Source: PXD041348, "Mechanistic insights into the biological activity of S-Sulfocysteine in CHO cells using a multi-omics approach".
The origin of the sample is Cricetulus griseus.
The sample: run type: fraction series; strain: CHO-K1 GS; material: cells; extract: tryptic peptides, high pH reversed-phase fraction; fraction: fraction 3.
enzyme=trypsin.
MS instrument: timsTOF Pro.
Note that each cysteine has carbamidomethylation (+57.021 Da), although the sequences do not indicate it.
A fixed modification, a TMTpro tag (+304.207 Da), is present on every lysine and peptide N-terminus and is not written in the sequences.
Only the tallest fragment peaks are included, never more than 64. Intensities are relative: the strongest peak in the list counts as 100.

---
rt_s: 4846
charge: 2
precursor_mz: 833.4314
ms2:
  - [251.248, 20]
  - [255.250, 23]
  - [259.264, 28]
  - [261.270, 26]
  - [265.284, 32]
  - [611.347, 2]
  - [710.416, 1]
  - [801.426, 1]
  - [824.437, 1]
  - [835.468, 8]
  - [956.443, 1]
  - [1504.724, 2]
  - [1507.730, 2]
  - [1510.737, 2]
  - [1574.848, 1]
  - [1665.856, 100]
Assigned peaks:
- 611.347: y2
- 710.416: y3
- 824.437: precursor-18^2
- 956.443: b6
- 1665.856: precursor
Matches: {"TGGFCEVCK": "probable, 90%"}
PTMs: only the fixed ones | Formula: C59[13C]14H118N14[15N]4O21S2 | Theoretical neutral mass: 1664.8511 Da | Precursor mass error: -1.7 ppm | Bonds covered: 2 of 8 | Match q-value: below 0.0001 | Stretches of unproven order: T1-E6, C8-K9